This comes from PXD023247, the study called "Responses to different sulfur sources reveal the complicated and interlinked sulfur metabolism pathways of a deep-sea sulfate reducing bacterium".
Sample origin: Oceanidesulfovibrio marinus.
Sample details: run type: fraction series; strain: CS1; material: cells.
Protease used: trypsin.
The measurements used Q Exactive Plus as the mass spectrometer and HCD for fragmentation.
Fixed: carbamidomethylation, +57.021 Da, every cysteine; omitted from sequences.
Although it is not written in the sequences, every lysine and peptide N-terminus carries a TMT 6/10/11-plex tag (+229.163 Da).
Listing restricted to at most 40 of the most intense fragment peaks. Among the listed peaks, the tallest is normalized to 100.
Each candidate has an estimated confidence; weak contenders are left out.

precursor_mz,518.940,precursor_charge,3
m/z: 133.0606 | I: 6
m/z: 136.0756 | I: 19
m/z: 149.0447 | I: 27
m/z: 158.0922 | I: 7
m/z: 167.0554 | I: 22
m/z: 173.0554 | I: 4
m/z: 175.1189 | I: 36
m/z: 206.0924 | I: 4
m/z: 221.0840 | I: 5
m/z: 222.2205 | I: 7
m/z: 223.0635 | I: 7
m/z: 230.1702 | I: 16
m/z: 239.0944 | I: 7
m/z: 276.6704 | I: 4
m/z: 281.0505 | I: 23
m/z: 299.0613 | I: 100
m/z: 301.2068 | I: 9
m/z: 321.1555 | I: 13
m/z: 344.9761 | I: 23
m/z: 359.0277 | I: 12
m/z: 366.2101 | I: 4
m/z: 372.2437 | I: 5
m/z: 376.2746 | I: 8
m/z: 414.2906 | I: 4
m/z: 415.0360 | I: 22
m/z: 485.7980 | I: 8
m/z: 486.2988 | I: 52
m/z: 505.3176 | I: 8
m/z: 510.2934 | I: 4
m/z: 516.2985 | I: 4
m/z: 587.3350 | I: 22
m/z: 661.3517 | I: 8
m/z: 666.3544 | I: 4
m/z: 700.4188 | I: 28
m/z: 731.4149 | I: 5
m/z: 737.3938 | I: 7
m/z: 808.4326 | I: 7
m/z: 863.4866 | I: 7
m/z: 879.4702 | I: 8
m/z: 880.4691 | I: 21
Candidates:
* AICSGQGM[Oxidation]EK: good
Calculated mass: 1553.7947 Da | Bond coverage: 5 of 9 | Protein's organism: Oceanidesulfovibrio marinus | Observed mass: 1553.798 Da | Order not fixed by the main ion series: C3-S4, G5-M8
Peaks accounted for:
- 376.27: y1
- 505.32: y2
- 301.21: b1
- 414.29: b2
- 661.35: b4
- 230.17: tag ion